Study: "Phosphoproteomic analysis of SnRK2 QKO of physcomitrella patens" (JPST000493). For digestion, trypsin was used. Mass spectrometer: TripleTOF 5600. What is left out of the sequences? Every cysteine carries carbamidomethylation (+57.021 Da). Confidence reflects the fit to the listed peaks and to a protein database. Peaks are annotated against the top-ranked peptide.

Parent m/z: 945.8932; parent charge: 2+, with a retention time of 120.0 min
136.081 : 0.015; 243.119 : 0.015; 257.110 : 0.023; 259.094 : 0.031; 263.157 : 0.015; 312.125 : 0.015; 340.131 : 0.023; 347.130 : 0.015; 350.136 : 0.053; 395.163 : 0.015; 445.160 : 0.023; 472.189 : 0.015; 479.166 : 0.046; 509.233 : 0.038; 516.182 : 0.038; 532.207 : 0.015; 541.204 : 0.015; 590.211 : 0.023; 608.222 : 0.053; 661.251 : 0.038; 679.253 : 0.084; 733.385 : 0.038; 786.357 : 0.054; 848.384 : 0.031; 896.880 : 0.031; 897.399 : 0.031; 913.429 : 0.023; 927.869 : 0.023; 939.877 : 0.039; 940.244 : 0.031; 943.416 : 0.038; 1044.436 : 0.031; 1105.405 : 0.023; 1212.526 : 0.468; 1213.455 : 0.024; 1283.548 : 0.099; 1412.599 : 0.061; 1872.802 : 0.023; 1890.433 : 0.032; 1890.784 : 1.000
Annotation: 350.136 b3+; 590.211 b5-H2O+; 608.222 b5+; 661.251 b6-H2O+; 679.253 b6+; 786.357 y8+; 897.399 y9-H2O+; 1044.436 y10+; 1212.526 y12+; 1283.548 y13+; 1412.599 y14+; 1890.784 precursor+
Ranking:
#1 YGEEEAPAEEGGYGGYGR - 0.90
Theoretical neutral mass: 1889.7704 Da; Bonds covered: 6 of 17; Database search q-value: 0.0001